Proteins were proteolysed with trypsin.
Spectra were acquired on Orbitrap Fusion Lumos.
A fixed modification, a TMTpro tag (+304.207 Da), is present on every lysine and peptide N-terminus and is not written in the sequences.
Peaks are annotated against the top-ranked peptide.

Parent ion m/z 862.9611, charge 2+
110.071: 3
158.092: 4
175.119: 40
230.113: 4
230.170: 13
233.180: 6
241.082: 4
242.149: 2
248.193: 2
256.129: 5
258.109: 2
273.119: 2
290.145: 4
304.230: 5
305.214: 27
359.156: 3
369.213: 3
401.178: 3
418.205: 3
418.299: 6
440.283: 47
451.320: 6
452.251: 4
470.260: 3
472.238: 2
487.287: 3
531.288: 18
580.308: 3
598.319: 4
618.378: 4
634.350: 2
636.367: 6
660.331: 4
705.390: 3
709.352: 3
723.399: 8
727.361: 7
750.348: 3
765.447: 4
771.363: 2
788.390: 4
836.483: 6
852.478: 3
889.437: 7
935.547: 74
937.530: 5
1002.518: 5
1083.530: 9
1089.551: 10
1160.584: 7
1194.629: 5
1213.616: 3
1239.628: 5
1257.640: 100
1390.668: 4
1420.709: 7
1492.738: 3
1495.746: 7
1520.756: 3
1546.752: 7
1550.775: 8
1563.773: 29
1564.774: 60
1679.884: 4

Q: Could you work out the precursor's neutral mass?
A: The neutral mass is 1723.908 Da, from (m/z − 1.00728) × 2.

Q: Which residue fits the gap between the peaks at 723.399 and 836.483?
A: Gap of 113.084 observed, consistent with residue mass 113.084 for leucine or isoleucine (L/I).

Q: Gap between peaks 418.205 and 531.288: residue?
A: Measured gap 113.083 versus residue mass 113.084: a match to leucine or isoleucine (L/I).

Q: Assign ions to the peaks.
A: y1 +R (175.119), y2 +D (290.145), y3 +Q (418.205), y4 +L (531.288), y5 +E (660.331), y6 +Q (788.390), y7 +T (889.437), y8 +L (1002.518), y9 +S (1089.551), y10 +A (1160.584), y11 +P (1257.640), b3 +YPA (636.367), b4 +S (723.399), b5 +L (836.483), b6 +T (937.530), b8 +QE (1194.629), y1-NH3 (158.092), y2-NH3 (273.119), y3-NH3 (401.178), y6-NH3 (771.363), y11-H2O (1239.628), b4-H2O (705.390), a1 (440.283), int(TQ) (230.113), int(LQ) (242.149), int(PAS) (256.129), int(QE) (258.109), int(TQE) (359.156), int(PASL) (369.213), int(PASLT) (470.260), int(LTQE) (472.238), int(PASLTQ) (598.319), cleaved tag (305.214)

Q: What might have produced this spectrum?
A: YPASLTQELQDR
Estimated confidence: firm, 99%

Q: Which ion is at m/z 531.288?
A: Assignment for m/z 531.288: y4, i.e. the last 4 residues (LQDR), charge 1+.